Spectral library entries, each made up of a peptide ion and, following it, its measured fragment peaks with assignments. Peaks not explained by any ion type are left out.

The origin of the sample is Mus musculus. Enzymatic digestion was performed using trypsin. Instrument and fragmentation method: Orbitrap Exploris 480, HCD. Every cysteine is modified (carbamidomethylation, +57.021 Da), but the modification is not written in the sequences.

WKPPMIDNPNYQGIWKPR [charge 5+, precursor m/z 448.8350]
136.076	93	imm Y
159.092	59	imm W
175.120	32	y1
272.173	100	y2
298.157	30	b2-17
326.152	26	internal PPM
378.730	37	y6(2+)
400.269	42	y3
420.230	77	y10(3+)
420.560	78	y10(3+) M+1
426.216	24	b7-17(2+)
434.252	47	y7-17(2+)
483.227	21	b8-17(2+)
524.293	78	y8(2+)
554.267	42	internal PPMID
572.798	25	y9-17(2+)
586.350	97	y4
621.326	26	y10-17(2+)
640.333	20	b5
756.449	54	y6
868.433	22	b7
Posterior probability: 0.99

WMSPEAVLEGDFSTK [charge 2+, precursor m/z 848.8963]
120.081	12	imm F
129.102	14	y1-18
147.113	8	y1
157.096	6	internal SP-28
159.092	39	imm W
185.092	9	internal SP
199.108	6	internal PE-28
227.103	16	internal PE
248.161	7	y2
290.132	65	a2
296.124	9	internal SPE-18
298.140	13	internal PEA
314.135	13	internal SPE
318.128	36	b2
335.193	8	y3
385.173	12	internal SPEA
397.209	10	internal PEAV
405.160	32	b3
482.259	14	y4
646.823	39	y12(2+)
654.310	35	y6
681.336	11	y13-18(2+)
690.339	16	y13(2+)
765.345	5	y7-18
783.353	39	y7
801.357	6	b7
840.383	7	precursor-17(2+)
896.437	69	y8
995.507	42	y9
1066.542	37	y10
1177.570	4	y11-18
1195.585	18	y11
1292.639	100	y12
1379.673	93	y13
1510.712	14	y14
Posterior probability: 0.99

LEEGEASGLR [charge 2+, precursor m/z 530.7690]
159.076	4	internal AS
175.119	20	y1
187.071	7	internal EG
215.139	48	a2
243.134	34	b2
258.107	4	internal GEA
259.092	4	internal EE
345.224	5	y3
432.258	8	y4
503.296	19	y5
632.333	7	y6
689.359	39	y7
800.393	8	y8-18
801.386	4	y8-17
818.402	100	y8
929.432	8	y9-18
947.442	18	y9
Posterior probability: 0.99